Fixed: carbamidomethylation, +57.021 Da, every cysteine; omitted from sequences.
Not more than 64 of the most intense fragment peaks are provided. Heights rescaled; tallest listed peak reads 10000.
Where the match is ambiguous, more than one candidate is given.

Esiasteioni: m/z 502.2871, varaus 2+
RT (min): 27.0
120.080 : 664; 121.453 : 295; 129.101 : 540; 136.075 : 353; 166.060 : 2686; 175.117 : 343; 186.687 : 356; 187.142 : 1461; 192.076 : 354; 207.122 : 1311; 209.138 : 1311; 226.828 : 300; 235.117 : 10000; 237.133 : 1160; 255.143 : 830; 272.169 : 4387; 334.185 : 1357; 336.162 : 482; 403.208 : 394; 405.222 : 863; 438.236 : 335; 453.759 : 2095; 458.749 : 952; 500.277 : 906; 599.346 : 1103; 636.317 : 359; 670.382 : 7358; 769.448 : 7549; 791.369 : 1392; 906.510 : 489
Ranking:
  PHVAVVEPR 99%
PTMs: none
Calculated monoisotopic mass: 1002.5611 Da
Precursor mass error: -1.4 ppm
Explained intensity: 79%
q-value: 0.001
Order not shown by the fragments: V6-E7
Annotation: 175.117 y1; 207.122 a2; 209.138 internal-HV-CO; 235.117 b2; 237.133 internal-HV; 255.143 y2-NH3; 272.169 y2; 334.185 b3; 405.222 b4; 453.759 y8(2+); 500.277 y4; 599.346 y5; 670.382 y6; 769.448 y7; 906.510 y8

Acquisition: The proteins had been digested by trypsin. Run on Orbitrap Exploris 480, fragmented with HCD.